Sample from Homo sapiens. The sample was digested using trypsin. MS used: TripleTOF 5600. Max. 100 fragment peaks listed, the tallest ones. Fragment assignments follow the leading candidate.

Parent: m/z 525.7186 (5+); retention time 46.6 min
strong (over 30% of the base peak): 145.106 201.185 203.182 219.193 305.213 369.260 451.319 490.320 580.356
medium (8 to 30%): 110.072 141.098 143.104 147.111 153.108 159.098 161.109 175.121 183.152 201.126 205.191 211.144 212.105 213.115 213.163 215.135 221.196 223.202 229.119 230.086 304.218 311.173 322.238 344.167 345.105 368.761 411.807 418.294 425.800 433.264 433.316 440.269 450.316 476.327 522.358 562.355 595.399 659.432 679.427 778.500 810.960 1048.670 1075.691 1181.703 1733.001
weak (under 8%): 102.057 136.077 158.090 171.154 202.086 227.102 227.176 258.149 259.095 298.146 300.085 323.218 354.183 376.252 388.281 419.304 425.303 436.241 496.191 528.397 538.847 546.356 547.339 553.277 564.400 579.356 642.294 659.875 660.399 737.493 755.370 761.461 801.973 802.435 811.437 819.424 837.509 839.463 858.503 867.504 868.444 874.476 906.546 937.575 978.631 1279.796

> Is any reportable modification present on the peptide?
Yes; an iTRAQ 8-plex tag on the N-terminus, an iTRAQ 8-plex tag on K1 and an iTRAQ 8-plex tag on K15.

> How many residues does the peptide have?
15 residues long.

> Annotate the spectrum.
305.213 -> tag ion, 345.105 -> NDD internal, 369.260 -> b1²⁺, 425.800 -> b2²⁺, 451.319 -> y1, 490.320 -> b3²⁺, 538.847 -> b4²⁺, 562.355 -> y2-H2O, 580.356 -> y2, 595.399 -> b5²⁺, 679.427 -> y3, 761.461 -> y4-NH3, 778.500 -> y4, 802.435 -> b9-NH3²⁺, 810.960 -> b9²⁺, 858.503 -> b10-H2O²⁺, 867.504 -> b10²⁺

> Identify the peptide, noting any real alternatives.
[iTRAQ8plex]-K[iTRAQ8plex]LEPISNDDLLVVEK[iTRAQ8plex]
Probability correct: 99%
Competing matches: nothing close

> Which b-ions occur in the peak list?
b1, b2, b3, b4, b5, b9 and b10.